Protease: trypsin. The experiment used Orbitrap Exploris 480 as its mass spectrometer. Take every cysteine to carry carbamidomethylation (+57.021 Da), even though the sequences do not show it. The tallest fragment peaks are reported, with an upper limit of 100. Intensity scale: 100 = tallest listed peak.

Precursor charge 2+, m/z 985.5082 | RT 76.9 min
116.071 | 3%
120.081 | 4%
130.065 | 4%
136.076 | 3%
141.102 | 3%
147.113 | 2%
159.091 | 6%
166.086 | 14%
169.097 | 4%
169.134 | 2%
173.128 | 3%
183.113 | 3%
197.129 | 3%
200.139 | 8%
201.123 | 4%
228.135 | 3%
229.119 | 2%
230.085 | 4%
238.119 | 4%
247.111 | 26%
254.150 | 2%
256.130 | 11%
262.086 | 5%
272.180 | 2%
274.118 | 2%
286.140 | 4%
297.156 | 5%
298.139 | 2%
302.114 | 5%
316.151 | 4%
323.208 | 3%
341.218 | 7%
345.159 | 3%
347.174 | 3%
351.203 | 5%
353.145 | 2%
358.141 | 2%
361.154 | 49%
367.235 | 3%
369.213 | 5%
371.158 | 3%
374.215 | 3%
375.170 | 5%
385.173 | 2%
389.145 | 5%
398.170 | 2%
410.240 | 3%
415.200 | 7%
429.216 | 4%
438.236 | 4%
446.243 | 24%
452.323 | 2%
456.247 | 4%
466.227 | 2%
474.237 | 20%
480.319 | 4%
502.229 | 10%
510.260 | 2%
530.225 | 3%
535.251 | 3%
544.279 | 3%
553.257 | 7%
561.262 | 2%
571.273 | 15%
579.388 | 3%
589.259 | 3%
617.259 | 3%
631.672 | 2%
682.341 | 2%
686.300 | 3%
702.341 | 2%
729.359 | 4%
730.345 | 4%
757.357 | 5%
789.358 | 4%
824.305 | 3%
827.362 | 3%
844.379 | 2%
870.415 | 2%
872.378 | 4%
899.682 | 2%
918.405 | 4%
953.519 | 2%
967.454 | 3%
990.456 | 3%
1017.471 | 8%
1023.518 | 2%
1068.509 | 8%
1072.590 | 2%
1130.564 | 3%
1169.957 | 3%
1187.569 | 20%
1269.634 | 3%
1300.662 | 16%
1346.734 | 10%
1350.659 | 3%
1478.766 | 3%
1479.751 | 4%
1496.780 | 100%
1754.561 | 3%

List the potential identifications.
VM(ox)NIPVLGLVENMSYFK
How sure: secure
Also possible: nothing close

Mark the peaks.
| m/z | ion |
|---|---|
| 147.11 | y(1) +K |
| 544.28 | y(4) +SYF |
| 789.36 | y(6) +NM |
| 918.41 | y(7) +E |
| 1017.47 | y(8) +V |
| 1130.56 | y(9) +L |
| 1187.57 | y(10) +G |
| 1300.66 | y(11) +L |
| 1496.78 | y(13) +PV |
| 247.11 | b(2) +VM(ox) |
| 361.15 | b(3) +N |
| 474.24 | b(4) +I |
| 1478.77 | y(13)-H2O |
| 1479.75 | y(13)-NH3 |
| 183.11 | b(2)-CH4SO |
| 297.16 | b(3)-CH4SO |
| 410.24 | b(4)-CH4SO |
| 446.24 | a(4) |
| 169.13 | internal PV-CO |
| 197.13 | internal PV |
| 200.14 | internal NI-CO |
| 201.12 | internal VE-CO |
| 228.14 | internal NI |
| 229.12 | internal VE |
| 262.09 | internal M(ox)N |
| 367.24 | internal PVLG |
| 375.17 | internal M(ox)NI |
| 398.17 | internal SYF |
| 456.25 | internal LVEN |
| 480.32 | internal PVLGL |
| 579.39 | internal PVLGLV |
| 120.08 | imm(F) |
| 136.08 | imm(Y) |